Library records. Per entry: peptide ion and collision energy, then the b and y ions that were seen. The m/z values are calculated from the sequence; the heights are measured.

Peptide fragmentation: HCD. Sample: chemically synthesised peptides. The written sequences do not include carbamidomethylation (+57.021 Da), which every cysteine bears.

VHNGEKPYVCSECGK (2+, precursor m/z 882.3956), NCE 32
1527.657 (270) [y13]
1413.614 (210) [y12]
1400.626 (80) [b12]
1356.592 (50) [y11]
1227.550 (210) [y10]
1184.552 (40) [b10]
1099.455 (979) [y9]
1024.521 (80) [b9]
1002.402 (60) [y8]
925.453 (90) [b8]
839.339 (210) [y7]
832.861 (330) [y14++]
764.332 (230) [y13++]
740.270 (360) [y6]
665.337 (190) [b6]
580.240 (190) [y5]
537.242 (290) [b5]
493.208 (80) [y4]
408.199 (70) [b4]
364.165 (410) [y3]
351.178 (280) [b3]
237.135 (999) [b2]
204.134 (170) [y2]
147.113 (60) [y1]

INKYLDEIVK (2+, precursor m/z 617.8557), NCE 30
1121.620 (150) [y9]
1088.599 (40) [b9]
989.530 (120) [b8]
879.482 (999) [y7]
876.446 (140) [b7]
747.404 (40) [b6]
716.419 (210) [y6]
632.377 (30) [b5]
603.335 (100) [y5]
561.314 (390) [y9++]
519.293 (90) [b4]
504.292 (60) [y8++]
488.308 (110) [y4]
359.265 (50) [y3]
356.229 (140) [b3]
246.181 (160) [y2]
147.113 (190) [y1]

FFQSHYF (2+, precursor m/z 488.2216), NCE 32
828.367 (799) [y6]
810.357 (78) [b6]
681.299 (833) [y5]
647.294 (100) [b5]
553.241 (710) [y4]
466.208 (999) [y3]
423.203 (44) [b3]
414.687 (100) [y6++]
341.153 (33) [y5++]
329.150 (366) [y2]
324.150 (33) [b5++]
295.144 (333) [b2]
166.086 (411) [y1]